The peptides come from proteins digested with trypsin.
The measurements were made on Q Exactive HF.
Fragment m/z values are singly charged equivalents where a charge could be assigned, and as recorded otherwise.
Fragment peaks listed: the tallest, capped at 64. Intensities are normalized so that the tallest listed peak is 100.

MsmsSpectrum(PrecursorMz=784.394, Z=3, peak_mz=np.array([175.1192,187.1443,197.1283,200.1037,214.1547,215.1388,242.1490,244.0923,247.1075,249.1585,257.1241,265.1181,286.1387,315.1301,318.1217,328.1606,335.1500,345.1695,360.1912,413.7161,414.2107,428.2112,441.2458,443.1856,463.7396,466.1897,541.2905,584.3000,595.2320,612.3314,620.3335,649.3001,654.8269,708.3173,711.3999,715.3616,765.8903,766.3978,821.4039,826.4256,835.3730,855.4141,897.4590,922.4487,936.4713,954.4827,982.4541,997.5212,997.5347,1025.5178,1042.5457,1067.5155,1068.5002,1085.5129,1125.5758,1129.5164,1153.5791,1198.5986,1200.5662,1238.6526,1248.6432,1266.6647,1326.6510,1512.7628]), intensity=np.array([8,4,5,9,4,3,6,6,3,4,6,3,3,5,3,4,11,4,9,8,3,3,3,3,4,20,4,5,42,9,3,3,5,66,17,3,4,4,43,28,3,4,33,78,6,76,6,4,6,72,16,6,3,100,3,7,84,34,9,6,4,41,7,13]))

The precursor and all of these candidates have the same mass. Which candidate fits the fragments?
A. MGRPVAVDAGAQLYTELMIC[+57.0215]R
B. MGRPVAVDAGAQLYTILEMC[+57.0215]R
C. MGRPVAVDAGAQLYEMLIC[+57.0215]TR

Option B, MGRPVAVDAGAQLYTILEMC[+57.0215]R. b and y ions matched in the spectrum: 20 for A, 23 for B and 17 for C.

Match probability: 99%
Interpreted peaks: 175.12 [y1] | 187.14 [internal-TI-CO] | 197.13 [internal-PV] | 200.10 [internal-AQ] | 214.15 [internal-QL-CO] | 215.14 [internal-TI] | 242.15 [internal-QL] | 244.09 [internal-DAG] | 247.11 [internal-YT-H2O] | 257.12 [internal-GAQ] | 265.12 [internal-YT] | 286.14 [internal-AVD] | 315.13 [internal-DAGA] | 318.12 [y2-NH3] | 328.16 [internal-AGAQ] | 335.15 [y2] | 345.17 [b3] | 413.72 [b8 2+] | 466.19 [y3] | 541.29 [b5] | 595.23 [y4] | 612.33 [b6] | 654.83 [y10-H2O 2+] | 708.32 [y5] | 711.40 [b7] | 715.36 [b14 2+] | 765.89 [b15 2+] | 766.40 [b15 2+ isotope] | 821.40 [y6] | 826.43 [b8] | 897.46 [b9] | 922.45 [y7] | 936.47 [b10-H2O] | 954.48 [b10] | 997.52 [a11] | 1025.52 [b11] | 1085.51 [y8] | 1153.58 [b12] | 1198.60 [y9] | 1248.64 [b13-H2O] | 1266.66 [b13] | 1326.65 [y10] | 1512.76 [b15-H2O]